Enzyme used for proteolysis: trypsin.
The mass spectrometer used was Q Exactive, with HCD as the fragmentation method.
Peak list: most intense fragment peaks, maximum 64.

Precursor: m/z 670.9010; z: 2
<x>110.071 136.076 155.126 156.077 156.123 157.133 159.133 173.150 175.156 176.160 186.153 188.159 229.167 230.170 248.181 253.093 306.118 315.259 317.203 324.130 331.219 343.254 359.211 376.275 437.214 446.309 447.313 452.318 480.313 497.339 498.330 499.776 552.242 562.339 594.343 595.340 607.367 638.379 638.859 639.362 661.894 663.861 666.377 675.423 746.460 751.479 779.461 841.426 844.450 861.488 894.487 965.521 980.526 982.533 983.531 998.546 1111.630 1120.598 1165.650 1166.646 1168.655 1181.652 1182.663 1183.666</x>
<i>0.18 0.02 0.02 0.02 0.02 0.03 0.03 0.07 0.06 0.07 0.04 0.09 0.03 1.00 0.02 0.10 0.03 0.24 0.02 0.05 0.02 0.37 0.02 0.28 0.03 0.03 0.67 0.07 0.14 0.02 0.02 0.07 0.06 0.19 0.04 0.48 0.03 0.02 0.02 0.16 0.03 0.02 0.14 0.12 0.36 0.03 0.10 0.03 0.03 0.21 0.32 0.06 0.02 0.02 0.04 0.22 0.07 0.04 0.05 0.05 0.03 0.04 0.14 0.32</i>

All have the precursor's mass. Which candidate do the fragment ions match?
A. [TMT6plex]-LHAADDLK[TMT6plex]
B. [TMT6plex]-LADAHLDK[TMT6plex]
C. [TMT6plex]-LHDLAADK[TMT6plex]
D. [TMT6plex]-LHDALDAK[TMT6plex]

Result: D, [TMT6plex]-LHDALDAK[TMT6plex].

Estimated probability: 99%
Ion assignments: y1 (376.275); y2 (447.313); y3 (562.339); y4 (675.423); y5 (746.460); y6 (861.488); y7 (998.546); y7 2+ (499.776); b1 (343.254); b2 (480.313); b3 (595.340); b4 (666.377); b5 (779.461); b6 (894.487); b7 (965.521); y7-H2O (980.526); a1 (315.259); a2 (452.318); a4 (638.379); prec-H2O 2+ (661.894); int HD (253.093); int HDA (324.130); int HDAL (437.214); imm(H) (110.071); cleaved tag (230.170)